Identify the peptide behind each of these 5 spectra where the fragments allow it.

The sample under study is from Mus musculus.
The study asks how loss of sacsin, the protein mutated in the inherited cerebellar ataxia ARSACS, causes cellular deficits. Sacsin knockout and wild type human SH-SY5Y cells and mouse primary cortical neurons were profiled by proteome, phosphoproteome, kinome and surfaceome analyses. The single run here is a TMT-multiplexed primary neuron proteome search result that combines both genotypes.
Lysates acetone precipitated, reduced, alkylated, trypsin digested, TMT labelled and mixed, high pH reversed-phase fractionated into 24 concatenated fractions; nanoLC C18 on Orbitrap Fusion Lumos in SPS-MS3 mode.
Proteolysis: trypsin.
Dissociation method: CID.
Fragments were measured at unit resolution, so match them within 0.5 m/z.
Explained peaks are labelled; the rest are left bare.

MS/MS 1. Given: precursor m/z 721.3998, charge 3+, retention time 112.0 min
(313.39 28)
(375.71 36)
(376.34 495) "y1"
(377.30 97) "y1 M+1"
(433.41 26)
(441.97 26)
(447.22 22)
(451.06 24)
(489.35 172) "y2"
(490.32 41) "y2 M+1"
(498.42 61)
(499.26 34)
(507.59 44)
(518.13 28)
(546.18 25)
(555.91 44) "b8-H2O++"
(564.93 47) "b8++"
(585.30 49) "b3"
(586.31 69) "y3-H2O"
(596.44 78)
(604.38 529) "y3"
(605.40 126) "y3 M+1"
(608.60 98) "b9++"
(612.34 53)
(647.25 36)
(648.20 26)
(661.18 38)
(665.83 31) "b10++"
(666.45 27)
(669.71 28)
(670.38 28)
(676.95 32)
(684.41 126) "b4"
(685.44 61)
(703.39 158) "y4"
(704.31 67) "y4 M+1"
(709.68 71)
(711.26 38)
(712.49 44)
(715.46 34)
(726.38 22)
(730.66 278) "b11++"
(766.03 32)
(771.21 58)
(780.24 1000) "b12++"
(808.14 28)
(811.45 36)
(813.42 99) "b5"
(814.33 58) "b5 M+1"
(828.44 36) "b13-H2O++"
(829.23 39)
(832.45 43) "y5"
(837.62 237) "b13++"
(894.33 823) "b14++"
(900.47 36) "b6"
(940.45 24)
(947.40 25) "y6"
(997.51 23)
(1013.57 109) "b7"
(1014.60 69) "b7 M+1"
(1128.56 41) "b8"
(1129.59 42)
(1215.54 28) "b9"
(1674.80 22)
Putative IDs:
- (+229.16)-LELVESLDSDEVDLK(+229.16)	confident, 99%

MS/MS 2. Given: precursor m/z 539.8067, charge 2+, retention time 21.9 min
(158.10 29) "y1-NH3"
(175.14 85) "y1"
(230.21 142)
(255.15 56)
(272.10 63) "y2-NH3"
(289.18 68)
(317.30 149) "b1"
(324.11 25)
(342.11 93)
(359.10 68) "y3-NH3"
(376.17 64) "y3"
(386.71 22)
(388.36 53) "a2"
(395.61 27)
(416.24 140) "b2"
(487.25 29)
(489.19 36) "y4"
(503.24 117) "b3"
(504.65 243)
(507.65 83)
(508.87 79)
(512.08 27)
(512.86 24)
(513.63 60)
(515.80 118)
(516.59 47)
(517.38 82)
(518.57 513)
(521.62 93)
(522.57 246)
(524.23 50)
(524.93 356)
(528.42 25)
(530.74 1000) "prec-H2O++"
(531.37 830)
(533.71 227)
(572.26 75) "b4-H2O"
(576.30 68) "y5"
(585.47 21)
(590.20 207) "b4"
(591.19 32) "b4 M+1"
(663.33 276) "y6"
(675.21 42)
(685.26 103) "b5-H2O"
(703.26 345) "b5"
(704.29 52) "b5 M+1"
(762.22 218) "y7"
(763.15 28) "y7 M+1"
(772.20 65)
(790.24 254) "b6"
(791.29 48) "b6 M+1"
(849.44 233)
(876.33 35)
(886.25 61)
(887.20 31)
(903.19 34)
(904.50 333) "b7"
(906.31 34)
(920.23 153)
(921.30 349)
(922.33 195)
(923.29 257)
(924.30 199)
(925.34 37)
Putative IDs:
- (+229.16)-SVSSLSNR	confident, 99%

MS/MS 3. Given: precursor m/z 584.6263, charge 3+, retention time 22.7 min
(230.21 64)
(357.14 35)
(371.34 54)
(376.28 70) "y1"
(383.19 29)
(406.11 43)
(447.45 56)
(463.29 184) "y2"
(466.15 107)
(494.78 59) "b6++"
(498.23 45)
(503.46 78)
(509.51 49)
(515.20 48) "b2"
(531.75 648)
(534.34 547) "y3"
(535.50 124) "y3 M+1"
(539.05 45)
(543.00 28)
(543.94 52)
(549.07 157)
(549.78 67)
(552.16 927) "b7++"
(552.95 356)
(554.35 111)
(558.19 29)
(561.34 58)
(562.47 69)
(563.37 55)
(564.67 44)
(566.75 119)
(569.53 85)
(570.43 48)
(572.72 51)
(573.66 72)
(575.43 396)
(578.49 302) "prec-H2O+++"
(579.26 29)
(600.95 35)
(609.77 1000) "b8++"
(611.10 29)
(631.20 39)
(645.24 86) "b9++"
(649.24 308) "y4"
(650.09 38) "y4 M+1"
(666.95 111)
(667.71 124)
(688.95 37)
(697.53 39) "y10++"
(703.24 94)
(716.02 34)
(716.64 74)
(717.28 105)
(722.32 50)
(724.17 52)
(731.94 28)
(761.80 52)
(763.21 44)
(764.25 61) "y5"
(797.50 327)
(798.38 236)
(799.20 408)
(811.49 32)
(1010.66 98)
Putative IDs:
- (+229.16)-ERPESC(+57.02)DDASK(+229.16)	confident, 99%

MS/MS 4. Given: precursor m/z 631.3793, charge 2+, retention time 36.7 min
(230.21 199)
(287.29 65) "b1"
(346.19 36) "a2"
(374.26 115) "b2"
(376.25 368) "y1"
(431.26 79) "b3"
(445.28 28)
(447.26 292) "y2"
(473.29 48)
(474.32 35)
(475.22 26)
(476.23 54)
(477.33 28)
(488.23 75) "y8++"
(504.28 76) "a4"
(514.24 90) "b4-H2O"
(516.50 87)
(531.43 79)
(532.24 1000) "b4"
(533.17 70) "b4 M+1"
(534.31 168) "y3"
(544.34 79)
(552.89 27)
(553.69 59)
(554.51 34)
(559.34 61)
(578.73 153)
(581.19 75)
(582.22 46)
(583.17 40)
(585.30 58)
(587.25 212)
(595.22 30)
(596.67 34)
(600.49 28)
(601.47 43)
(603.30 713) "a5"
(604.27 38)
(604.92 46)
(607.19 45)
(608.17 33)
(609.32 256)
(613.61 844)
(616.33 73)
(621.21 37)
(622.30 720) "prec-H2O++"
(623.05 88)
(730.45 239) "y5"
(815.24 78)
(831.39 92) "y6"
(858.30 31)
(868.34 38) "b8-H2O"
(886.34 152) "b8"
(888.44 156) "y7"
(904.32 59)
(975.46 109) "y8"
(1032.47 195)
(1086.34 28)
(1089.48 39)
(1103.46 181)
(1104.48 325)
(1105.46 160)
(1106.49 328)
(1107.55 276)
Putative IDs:
- (+229.16)-GSGTVPSAK(+229.16)	confident, 98%

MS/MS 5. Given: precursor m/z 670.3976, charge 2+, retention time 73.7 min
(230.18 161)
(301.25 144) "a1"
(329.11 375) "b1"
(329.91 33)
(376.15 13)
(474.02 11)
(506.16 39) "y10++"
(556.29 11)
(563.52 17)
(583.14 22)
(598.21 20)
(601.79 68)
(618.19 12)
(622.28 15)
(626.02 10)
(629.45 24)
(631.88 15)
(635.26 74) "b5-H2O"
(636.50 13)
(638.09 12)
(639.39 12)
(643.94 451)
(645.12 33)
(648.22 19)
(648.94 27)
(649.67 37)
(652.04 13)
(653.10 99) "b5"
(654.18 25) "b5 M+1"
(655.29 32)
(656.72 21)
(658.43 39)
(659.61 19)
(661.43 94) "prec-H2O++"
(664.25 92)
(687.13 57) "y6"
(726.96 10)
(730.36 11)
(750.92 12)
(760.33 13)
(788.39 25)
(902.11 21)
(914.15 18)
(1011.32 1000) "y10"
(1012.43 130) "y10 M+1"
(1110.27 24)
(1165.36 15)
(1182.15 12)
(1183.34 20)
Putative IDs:
- (+229.16)-VPGGLPTSNLR	leaning, 80%
- another sequence or form	doubtful, 20%